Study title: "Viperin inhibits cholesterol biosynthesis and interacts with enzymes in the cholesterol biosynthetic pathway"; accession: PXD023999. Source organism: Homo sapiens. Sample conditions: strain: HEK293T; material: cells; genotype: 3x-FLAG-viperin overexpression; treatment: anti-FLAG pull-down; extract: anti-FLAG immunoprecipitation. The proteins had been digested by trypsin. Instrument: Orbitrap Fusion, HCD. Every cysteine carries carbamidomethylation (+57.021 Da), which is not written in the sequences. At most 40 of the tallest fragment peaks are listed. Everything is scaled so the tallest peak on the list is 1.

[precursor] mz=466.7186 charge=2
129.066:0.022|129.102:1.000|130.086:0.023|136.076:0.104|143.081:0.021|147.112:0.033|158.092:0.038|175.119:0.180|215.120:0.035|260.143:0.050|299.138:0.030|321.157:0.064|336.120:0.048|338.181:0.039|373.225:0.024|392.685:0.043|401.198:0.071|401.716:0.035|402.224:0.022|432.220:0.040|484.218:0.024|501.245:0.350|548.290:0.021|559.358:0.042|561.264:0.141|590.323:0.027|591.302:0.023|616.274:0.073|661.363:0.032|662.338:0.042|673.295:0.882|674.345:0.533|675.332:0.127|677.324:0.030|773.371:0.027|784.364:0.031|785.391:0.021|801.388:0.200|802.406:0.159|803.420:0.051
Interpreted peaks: 175.119 -> y1 +R | 338.181 -> y2 +Y | 501.245 -> y3 +Y | 616.274 -> y4 +D | 673.295 -> y5 +G | 801.388 -> y6 +K | 401.198 -> y6++ | 260.143 -> b2 +MK | 158.092 -> y1-NH3 | 321.157 -> y2-NH3 | 484.218 -> y3-NH3 | 784.364 -> y6-NH3 | 392.685 -> y6-NH3++ | 336.120 -> internal GDY | 136.076 -> imm. Y
Putative IDs:
#1 MKGDYYR (0.99)
Chemical formula: C41H61N11O12S; Monoisotopic mass: 931.4222 Da; Mass error: +0.5 ppm; Matched intensity: 46%; Bonds covered: 6 of 6; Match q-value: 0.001; Measured neutral mass: 931.423 Da
Likely co-fragmented peptide: MKLEQER/2 at m/z 467.25, with 373.225 -> b3 | 432.220 -> y3 | 561.264 -> y4 | 674.345 -> y5